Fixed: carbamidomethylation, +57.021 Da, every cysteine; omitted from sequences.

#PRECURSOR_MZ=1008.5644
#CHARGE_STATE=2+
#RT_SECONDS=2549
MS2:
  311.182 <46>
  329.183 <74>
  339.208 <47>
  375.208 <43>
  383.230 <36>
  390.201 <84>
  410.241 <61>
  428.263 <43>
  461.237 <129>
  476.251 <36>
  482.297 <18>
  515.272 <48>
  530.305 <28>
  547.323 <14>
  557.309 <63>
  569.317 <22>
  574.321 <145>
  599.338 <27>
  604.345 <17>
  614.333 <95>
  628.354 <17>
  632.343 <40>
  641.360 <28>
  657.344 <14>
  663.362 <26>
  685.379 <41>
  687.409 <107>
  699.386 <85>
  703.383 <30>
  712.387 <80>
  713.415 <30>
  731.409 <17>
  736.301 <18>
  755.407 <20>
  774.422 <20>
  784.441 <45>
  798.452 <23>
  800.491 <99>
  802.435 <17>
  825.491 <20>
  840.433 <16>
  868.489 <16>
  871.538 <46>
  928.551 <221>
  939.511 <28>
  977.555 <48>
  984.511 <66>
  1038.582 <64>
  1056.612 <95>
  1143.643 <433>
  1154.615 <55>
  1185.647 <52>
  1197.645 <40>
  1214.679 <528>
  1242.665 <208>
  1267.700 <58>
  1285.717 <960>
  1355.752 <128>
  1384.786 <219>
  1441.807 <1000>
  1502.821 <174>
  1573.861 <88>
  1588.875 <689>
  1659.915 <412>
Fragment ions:
y(4) 390.20
y(5) +A 461.24
y(6) +L 574.32
y(7) +L 687.41
y(8) +L 800.49
y(10) +GA 928.55
y(11) +Q 1056.61
y(12) +S 1143.64
y(13) +A 1214.68
y(14) +A 1285.72
y(15) +V 1384.79
y(16) +G 1441.81
y(17) +F 1588.88
y(18) +A 1659.92
b(7) 632.34
b(8) +V 731.41
y(13)-NH3 1197.65
y(14)-H2O 1267.70
b(4)-H2O 339.21
b(5)-H2O 410.24
b(6)-H2O 557.31
b(7)-H2O 614.33
b(9)-H2O 784.44
a(7) 604.35
int GTVA 329.18
Match: VGTVAFGVAASQGALLLAGGEK
Probability correct: 99%
Modifications: none
Elemental formula: C90H150N24O28
Calculated monoisotopic mass: 2015.1051 Da
Precursor error: +4.5 ppm
Matched intensity: 76%
Bond coverage: 14 of 21
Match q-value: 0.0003
Residues the ladder does not order: V1-V4, G13-A14, G19-K22

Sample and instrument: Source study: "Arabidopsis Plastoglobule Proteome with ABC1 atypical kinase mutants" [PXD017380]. Material from Arabidopsis thaliana was analysed. Sample details: strain: Col-0; time: 2.5 weeks growth; medium: soil, 16 hour photoperiod. Protease for the digest: trypsin. The instrument was Q Exactive.